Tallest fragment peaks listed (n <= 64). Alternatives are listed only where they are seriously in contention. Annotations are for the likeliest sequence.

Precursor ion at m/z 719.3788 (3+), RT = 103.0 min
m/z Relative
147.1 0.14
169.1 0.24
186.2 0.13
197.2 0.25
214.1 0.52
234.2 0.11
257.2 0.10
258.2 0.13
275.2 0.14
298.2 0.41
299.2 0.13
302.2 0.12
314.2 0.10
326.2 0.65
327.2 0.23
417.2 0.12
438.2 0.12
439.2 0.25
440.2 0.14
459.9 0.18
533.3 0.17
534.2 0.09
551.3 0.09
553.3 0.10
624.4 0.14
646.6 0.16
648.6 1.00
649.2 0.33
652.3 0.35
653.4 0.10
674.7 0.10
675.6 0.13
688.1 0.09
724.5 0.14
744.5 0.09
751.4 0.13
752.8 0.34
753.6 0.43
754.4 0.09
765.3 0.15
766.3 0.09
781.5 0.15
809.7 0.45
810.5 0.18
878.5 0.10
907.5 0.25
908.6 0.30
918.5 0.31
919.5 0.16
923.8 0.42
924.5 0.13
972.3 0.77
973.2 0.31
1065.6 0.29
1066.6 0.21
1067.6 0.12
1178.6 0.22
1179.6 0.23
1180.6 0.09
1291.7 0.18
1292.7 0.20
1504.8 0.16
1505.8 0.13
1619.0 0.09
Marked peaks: y1 at 147.1 | a2 at 186.2 | b2-NH3 at 197.2 | b2 at 214.1 | y2-H2O at 257.2 | y2-NH3 at 258.2 | y2 at 275.2 | y3 at 438.2 | y7^2 at 459.9 | y4-H2O or y8^2 at 533.3 | y4 at 551.3 | a5 at 624.4 | y10^2 at 646.6 | y16^3 at 648.6 | y5 or b5 at 652.3 | y12^2 at 724.5 | y13^2 or b13^2 at 752.8 | y6 at 781.5 | y14^2 at 809.7 | y7 at 918.5 | y7+i at 919.5 | y15^2 at 923.8 | y16^2 at 972.3 | y8 at 1065.6 | y8+i at 1066.6 | y9 at 1178.6 | y10 at 1291.7 | y13 or b13 at 1504.8
Rank 1: VNPC(+125.05)IGGVILFHETLYQK
Assignment confidence: high, 99%
Competing matches: none close
Modifications: N-ethylmaleimide on C4
Intensity explained: 53%
Backbone bonds with an ion: 13 of 17
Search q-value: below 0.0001
Measured neutral mass: 2155.115 Da
Stretches of unproven order: V1-N2, I5-G6, G7-V8, E13-T14

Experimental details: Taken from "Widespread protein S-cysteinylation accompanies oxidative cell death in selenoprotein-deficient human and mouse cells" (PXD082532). Species in the dataset: Homo sapiens and Mus musculus. Sample details: extract: in-gel tryptic digest. The peptides result from digestion with trypsin. Setup: Orbitrap Fusion Lumos, HCD. Expect fragment mass errors of up to 0.5 m/z.